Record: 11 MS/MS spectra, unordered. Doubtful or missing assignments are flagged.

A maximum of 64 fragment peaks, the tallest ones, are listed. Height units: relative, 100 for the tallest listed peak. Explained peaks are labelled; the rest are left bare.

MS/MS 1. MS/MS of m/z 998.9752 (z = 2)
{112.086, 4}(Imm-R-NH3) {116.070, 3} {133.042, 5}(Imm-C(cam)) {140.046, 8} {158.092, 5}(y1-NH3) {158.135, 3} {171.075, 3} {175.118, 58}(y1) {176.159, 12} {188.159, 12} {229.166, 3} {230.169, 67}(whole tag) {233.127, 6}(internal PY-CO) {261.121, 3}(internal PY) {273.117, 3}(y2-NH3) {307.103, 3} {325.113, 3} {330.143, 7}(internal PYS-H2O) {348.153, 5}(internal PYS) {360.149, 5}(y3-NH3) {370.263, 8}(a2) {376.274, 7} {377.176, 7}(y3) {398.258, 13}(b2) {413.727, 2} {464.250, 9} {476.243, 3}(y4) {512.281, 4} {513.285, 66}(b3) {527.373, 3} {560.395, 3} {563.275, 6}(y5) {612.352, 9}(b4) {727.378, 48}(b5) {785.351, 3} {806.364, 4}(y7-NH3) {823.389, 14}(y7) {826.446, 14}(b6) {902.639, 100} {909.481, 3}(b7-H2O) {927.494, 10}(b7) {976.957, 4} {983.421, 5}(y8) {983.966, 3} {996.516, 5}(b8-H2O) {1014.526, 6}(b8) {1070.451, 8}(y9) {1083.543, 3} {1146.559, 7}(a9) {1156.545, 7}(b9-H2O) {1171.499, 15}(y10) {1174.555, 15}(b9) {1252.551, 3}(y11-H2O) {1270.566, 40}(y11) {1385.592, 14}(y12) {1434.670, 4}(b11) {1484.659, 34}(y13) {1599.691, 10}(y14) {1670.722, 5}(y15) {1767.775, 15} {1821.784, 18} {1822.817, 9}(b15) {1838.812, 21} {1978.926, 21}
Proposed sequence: (tmt)-PADVDVTSC(cam)PYSVSDR
Conf.: confident, 99%
Modifications: a TMT 6/10/11-plex tag on the N-terminus and carbamidomethylation on C9
Elemental formula: C81[13C]4H134N21[15N]O31S
Monoisotopic mass: 1995.9411 Da
Share of listed intensity explained: 68%
Measured neutral mass: 1995.936 Da
Stretches of unproven order: P10-Y11, S14-D15

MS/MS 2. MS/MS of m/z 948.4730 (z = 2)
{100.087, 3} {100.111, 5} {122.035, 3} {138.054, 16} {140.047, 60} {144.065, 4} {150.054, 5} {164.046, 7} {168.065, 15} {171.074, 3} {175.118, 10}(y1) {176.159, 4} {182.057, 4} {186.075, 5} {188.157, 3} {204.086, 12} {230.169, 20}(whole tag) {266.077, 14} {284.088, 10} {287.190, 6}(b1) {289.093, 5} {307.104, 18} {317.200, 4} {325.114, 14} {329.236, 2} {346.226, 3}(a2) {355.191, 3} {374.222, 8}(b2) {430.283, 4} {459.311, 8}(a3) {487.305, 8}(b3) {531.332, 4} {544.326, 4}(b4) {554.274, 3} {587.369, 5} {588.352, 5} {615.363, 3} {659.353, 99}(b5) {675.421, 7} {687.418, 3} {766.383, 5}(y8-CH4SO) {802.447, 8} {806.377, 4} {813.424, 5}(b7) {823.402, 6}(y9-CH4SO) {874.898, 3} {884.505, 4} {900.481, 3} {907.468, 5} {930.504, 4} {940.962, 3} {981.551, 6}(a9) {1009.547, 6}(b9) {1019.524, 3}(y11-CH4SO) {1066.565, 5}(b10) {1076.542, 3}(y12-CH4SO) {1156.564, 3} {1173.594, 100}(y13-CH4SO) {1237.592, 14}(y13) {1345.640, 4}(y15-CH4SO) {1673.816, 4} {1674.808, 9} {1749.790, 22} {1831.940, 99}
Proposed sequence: (tmt)-GSIGDPGPVGPP(ox)GP(ox)AGM(ox)R
Conf.: doubtful, 30%
Other contenders: (tmt)-GSIGDPGPVGP(ox)P(ox)GPAGM(ox)R (doubtful, 30%); (tmt)-GSIGDPGPVGP(ox)P(ox)GP(ox)AGMR (doubtful, 10%); anything else (doubtful, 30%)
Too few site-determining ions to place the modification firmly.
Measured neutral mass: 1894.931 Da

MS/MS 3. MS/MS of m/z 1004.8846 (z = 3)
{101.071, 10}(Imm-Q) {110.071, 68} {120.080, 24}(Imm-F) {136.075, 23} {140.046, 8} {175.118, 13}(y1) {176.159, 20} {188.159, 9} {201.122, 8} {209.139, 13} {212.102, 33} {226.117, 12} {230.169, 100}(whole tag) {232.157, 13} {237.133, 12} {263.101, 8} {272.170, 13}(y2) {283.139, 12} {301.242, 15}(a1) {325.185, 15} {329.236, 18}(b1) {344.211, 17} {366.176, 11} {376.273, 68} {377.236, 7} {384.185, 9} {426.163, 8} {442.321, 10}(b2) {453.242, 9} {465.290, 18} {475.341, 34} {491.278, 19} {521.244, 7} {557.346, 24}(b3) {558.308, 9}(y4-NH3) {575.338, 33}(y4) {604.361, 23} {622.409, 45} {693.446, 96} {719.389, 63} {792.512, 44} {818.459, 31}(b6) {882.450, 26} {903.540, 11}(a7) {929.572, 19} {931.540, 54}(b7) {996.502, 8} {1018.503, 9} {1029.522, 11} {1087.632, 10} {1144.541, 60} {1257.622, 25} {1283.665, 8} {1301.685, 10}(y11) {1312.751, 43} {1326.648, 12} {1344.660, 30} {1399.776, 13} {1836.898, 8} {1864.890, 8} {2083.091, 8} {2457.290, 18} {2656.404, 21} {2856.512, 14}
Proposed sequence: (tmt)-VLDFGGIPNLQVTQPITATQ(deam)NFRPR
Conf.: doubtful, 30%
Other contenders: (tmt)-VLDFGGIPNLQVTQPITATQN(deam)FRPR (doubtful, 20%); (tmt)-VLDFGGIPNLQ(deam)VTQPITATQNFRPR (doubtful, 15%); (tmt)-VLDFGGIPNLQVTQ(deam)PITATQNFRPR (doubtful, 10%); anything else (doubtful, 25%)
Too few site-determining ions to place the modification firmly.
Measured neutral mass: 3011.632 Da

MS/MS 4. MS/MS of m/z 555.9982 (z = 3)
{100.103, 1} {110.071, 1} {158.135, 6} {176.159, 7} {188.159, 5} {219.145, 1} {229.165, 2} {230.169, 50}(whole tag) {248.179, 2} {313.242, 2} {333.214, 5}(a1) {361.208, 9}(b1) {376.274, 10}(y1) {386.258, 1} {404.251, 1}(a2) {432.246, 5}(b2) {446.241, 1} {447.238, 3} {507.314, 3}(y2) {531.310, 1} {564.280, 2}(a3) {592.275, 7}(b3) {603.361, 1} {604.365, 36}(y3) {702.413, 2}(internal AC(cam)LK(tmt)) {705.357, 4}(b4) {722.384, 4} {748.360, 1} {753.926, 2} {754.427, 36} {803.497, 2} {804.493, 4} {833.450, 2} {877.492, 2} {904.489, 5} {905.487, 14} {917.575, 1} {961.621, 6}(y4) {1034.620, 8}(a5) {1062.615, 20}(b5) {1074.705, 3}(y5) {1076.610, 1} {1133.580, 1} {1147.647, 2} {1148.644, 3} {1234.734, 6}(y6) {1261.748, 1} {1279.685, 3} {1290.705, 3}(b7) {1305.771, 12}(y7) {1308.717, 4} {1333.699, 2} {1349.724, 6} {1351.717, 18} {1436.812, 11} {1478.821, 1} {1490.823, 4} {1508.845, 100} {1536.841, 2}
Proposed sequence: (tmt)-MAC(cam)LK(tmt)PMK(tmt)
Conf.: confident, 99%
Modifications: a TMT 6/10/11-plex tag on the N-terminus, carbamidomethylation on C3, a TMT 6/10/11-plex tag on K5 and a TMT 6/10/11-plex tag on K8
Elemental formula: C65[13C]12H135N14[15N]3O16S3
Monoisotopic mass: 1664.9748 Da
Share of listed intensity explained: 42%
Organism: Nematostella vectensis
Measured neutral mass: 1664.973 Da
Stretches of unproven order: none

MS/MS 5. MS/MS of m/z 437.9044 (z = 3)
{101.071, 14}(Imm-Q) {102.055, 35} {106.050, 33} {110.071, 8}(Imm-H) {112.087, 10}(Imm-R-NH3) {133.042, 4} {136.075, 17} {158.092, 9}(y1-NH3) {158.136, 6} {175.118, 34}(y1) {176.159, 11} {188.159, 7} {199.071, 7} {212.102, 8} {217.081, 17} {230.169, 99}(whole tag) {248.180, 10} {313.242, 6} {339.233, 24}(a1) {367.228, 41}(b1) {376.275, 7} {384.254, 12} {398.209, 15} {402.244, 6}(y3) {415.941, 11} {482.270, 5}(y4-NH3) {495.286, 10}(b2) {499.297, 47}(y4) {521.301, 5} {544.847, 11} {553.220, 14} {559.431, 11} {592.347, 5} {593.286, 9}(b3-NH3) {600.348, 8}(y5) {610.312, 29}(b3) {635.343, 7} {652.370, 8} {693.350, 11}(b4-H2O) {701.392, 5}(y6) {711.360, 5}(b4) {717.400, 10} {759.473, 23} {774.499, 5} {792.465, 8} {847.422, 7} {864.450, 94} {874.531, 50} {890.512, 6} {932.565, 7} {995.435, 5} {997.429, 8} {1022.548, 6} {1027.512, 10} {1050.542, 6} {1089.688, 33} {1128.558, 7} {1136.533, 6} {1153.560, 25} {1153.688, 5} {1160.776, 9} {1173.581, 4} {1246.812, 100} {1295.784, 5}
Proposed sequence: (tmt)-HQDTTPNLR selected as M+1
Conf.: confident, 99%
Modifications: a TMT 6/10/11-plex tag on the N-terminus
Elemental formula: C52[13C]4H92N17[15N]O18
Monoisotopic mass: 1309.6942 Da
Share of listed intensity explained: 35%
Organism: Nematostella vectensis
Measured neutral mass: 1310.691 Da (M+1 peak)
Stretches of unproven order: N7-L8

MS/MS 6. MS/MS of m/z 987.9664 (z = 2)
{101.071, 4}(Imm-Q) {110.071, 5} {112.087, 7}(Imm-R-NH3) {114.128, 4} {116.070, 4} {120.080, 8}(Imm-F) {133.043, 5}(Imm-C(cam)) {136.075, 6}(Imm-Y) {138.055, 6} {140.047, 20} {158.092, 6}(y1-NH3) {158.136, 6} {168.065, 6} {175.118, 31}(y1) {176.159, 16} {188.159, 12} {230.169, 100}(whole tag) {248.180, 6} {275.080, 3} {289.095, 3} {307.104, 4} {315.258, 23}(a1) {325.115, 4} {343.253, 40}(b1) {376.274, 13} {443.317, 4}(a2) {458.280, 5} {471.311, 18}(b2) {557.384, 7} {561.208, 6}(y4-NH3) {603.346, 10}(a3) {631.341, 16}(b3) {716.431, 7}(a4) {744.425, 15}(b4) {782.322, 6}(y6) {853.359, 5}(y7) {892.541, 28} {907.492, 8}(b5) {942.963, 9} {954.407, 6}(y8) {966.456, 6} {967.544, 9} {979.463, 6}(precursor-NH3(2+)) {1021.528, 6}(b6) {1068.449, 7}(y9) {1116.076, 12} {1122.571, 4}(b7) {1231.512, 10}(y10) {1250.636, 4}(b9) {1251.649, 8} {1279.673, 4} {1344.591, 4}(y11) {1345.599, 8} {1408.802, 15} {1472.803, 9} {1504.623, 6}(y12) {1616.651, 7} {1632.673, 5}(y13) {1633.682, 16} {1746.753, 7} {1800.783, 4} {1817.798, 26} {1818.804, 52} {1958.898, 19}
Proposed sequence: (tmt)-LQC(cam)LYNTAGFNC(cam)ER
Conf.: confident, 99%
Modifications: a TMT 6/10/11-plex tag on the N-terminus, carbamidomethylation on C3 and carbamidomethylation on C12
Elemental formula: C81[13C]4H132N23[15N]O26S2
Monoisotopic mass: 1973.9291 Da
Share of listed intensity explained: 51%
Organism: Nematostella vectensis
Measured neutral mass: 1973.918 Da
Stretches of unproven order: F10-E13

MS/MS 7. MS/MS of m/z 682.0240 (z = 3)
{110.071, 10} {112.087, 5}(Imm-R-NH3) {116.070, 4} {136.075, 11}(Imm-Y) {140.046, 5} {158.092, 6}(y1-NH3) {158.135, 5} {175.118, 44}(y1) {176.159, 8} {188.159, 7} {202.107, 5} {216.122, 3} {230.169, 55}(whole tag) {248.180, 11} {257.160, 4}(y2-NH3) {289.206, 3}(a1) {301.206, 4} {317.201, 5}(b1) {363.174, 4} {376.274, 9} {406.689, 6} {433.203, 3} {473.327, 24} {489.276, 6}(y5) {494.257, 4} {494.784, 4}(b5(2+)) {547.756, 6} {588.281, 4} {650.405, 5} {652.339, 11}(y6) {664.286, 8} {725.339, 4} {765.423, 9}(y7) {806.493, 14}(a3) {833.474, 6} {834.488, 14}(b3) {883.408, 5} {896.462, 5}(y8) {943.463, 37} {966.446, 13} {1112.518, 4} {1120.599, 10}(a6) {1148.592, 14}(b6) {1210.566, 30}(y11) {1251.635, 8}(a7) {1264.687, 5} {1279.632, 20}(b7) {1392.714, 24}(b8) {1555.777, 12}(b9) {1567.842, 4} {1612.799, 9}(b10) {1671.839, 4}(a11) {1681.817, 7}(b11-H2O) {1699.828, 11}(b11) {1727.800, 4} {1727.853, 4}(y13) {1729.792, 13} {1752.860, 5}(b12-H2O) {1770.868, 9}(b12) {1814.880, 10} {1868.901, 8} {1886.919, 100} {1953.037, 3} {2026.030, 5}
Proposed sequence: (tmt)-SC(cam)K(tmt)PGC(cam)MLYGSAVR
Conf.: confident, 99%
Modifications: a TMT 6/10/11-plex tag on the N-terminus, carbamidomethylation on C2, a TMT 6/10/11-plex tag on K3 and carbamidomethylation on C6
Elemental formula: C81[13C]8H148N22[15N]2O24S3
Monoisotopic mass: 2043.0470 Da
Share of listed intensity explained: 50%
Organism: Nematostella vectensis
Measured neutral mass: 2043.050 Da
Stretches of unproven order: C2-K3, P4-G5

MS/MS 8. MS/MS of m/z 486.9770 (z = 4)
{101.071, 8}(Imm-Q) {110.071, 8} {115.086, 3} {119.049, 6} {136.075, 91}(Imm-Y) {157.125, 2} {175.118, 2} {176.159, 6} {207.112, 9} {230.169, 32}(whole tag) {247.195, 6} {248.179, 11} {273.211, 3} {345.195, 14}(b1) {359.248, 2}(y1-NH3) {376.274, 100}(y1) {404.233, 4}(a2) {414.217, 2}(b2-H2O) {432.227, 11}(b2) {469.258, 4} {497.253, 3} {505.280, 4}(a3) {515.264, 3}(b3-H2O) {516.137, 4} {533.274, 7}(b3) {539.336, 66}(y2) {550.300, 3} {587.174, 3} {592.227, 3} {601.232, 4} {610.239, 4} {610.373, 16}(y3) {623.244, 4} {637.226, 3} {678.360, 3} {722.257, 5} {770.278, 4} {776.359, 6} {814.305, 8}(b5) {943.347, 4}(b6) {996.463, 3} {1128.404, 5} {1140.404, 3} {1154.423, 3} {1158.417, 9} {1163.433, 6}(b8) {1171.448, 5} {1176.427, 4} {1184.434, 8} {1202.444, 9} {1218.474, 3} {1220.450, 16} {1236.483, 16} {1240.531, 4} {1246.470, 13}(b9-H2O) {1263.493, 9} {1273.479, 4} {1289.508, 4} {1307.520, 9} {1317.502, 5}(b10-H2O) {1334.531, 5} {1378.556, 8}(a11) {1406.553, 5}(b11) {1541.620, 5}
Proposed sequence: (tmt)-DSTQDEYGTAAYK(tmt), carrying a calcium ion in place of two protons (+37.947 Da) at an undetermined site
Conf.: fairly confident, 90%
Measured neutral mass: 1943.879 Da

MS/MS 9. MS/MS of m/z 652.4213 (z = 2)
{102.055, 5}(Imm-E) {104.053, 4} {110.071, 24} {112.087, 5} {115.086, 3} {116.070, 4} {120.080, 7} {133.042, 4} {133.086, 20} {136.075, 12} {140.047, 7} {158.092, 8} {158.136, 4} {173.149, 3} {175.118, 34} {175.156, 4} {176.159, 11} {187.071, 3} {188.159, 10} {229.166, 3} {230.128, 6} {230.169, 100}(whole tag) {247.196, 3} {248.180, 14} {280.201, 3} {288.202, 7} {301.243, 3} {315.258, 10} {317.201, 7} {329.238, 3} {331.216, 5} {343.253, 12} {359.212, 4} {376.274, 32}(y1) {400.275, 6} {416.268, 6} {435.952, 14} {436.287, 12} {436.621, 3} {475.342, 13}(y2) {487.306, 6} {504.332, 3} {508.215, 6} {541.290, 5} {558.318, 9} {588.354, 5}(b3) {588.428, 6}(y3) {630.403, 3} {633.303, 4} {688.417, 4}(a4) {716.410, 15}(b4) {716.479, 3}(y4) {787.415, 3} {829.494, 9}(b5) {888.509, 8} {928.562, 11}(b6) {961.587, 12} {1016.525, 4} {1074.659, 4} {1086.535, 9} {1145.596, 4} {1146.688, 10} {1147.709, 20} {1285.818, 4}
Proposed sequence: TK(tmt)EQIVK(tmt)
Conf.: fairly confident, 90%
Modifications: a TMT 6/10/11-plex tag on K2 and a TMT 6/10/11-plex tag on K7
Elemental formula: C53[13C]8H108N12[15N]2O16
Monoisotopic mass: 1302.8277 Da
Share of listed intensity explained: 34%
Organism: Nematostella vectensis
Measured neutral mass: 1302.828 Da
Stretches of unproven order: T1-E3

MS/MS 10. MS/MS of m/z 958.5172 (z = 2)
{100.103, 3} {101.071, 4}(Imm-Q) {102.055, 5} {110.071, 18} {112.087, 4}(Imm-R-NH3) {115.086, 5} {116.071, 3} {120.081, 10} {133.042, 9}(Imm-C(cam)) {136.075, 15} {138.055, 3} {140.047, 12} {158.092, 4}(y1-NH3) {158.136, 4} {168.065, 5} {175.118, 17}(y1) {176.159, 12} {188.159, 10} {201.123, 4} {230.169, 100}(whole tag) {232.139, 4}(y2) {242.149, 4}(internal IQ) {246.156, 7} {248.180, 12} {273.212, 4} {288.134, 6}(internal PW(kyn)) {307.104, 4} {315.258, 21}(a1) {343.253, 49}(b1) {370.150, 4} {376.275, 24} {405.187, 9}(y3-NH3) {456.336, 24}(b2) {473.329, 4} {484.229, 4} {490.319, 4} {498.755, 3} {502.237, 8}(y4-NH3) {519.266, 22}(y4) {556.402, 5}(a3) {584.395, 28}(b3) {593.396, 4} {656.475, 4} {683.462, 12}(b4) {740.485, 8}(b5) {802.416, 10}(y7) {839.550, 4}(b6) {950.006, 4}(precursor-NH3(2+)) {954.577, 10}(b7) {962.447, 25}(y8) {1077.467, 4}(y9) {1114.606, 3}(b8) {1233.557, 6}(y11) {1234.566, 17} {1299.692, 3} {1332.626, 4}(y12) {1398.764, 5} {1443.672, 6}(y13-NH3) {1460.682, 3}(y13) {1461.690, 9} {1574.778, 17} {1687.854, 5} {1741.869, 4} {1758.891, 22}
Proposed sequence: (tmt)-LIQVGVDC(cam)PSVPW(kyn)GR
Conf.: fairly confident, 90%
Modifications: a TMT 6/10/11-plex tag on the N-terminus, carbamidomethylation on C8 and oxidation to kynurenine on W13
Elemental formula: C82[13C]4H139N22[15N]O24S
Monoisotopic mass: 1915.0189 Da
Share of listed intensity explained: 61%
Organism: Nematostella vectensis
Measured neutral mass: 1915.020 Da
Stretches of unproven order: P9-V11, P12-W13

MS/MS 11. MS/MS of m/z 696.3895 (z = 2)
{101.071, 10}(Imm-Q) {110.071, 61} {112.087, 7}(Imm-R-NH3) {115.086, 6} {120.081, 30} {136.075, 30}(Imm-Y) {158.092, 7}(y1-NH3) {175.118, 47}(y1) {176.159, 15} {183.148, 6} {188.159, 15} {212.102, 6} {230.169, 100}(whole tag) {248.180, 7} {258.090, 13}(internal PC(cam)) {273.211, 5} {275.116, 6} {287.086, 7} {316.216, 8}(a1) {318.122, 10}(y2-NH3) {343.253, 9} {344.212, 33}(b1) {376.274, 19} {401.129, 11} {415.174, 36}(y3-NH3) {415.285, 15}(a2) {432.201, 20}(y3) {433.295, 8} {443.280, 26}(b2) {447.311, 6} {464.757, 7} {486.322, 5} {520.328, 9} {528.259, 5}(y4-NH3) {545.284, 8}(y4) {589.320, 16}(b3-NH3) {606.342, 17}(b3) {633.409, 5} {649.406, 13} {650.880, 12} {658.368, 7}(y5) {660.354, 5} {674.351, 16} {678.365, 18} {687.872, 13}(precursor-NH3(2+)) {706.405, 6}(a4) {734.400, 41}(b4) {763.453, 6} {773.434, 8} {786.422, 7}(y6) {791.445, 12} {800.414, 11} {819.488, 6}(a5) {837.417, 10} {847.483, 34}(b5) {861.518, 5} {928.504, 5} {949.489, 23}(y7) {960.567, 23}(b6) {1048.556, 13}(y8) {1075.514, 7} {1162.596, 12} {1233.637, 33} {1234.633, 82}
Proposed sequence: (tmt)-NVYQLLPC(cam)R
Conf.: leaning, 75%
Other contenders: anything else (doubtful, 25%)
Measured neutral mass: 1390.764 Da

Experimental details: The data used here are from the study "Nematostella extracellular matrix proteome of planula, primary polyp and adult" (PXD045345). The origin of the sample is Nematostella vectensis. Peptides were produced with trypsin as the protease. The mass spectrometer used for acquisition was Q Exactive.